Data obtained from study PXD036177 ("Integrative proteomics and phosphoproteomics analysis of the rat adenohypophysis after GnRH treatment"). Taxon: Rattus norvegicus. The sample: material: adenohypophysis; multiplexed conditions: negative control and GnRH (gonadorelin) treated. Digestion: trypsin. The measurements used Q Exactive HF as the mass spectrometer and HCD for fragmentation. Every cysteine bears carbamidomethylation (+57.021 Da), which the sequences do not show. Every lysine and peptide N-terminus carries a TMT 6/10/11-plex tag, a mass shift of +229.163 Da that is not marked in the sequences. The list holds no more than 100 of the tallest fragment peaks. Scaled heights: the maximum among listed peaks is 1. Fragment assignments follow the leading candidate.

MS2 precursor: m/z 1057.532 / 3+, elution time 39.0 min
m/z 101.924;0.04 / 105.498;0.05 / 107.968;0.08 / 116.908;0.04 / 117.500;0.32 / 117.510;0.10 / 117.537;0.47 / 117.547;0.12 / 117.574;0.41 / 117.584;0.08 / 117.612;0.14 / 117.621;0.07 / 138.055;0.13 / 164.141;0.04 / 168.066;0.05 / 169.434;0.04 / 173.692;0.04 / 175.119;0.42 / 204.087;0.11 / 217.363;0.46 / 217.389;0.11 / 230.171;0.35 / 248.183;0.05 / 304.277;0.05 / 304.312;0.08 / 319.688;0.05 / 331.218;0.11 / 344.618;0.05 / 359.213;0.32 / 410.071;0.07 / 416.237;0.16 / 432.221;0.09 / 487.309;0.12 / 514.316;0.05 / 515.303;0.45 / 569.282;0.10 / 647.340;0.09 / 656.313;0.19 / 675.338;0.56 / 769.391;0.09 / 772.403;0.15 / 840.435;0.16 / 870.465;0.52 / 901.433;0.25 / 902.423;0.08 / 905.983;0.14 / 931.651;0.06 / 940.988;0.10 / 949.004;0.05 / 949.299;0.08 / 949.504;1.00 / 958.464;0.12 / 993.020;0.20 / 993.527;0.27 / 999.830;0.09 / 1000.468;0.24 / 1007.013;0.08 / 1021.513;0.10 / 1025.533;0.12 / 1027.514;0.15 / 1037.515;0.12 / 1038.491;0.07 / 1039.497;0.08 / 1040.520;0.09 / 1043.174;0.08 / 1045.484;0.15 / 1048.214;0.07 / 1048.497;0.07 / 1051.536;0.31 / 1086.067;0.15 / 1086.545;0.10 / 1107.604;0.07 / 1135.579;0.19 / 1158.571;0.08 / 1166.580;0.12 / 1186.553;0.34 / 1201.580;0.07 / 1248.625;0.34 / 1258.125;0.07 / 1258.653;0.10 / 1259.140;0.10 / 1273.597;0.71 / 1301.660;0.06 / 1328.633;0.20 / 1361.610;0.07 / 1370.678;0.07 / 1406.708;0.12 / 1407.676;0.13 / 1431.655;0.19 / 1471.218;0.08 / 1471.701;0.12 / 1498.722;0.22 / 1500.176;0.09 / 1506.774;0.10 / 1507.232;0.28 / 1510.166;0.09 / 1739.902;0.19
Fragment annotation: 175.119 -> y1, 432.221 -> y3, 569.282 -> y4, 656.313 -> y5, 769.391 -> y6, 840.435 -> y7, 1000.468 -> y8, 1186.553 -> y9, 772.403 -> y10(2+), 1739.902 -> y12, 870.465 -> y12(2+), 905.983 -> y13(2+), 949.504 -> y14(2+), 1007.013 -> y15(2+), 1135.579 -> y18(2+), 1248.625 -> y20(2+), 1328.633 -> y21(2+), 1406.708 -> y23(2+), 359.213 -> b1, 416.237 -> b2, 515.303 -> b3, 675.338 -> b4, 901.433 -> b6, 958.464 -> b7, 1045.484 -> b8, 1158.571 -> b9, 1273.597 -> b10, 1431.655 -> b12, 993.020 -> b15(2+), 1086.067 -> b16(2+), 1201.580 -> b18(2+), 1258.125 -> b19(2+), 1301.660 -> b20(2+), 1498.722 -> b23(2+), 940.988 -> y14-17(2+), 331.218 -> a1, 487.309 -> a3, 647.340 -> a4, 1051.536 -> prec-18(3+), 230.171 -> tag ion, 993.527 -> b15(2+)+i
Sequences that fit: {"EGVCPEGSIDSAPVKWCALSHQER": "very high, 99%"}
Modifications: only the fixed ones
Formula: C130[13C]8H218N36[15N]2O43S2
Intensity explained: 61%
Precursor neutral mass: 3169.574 Da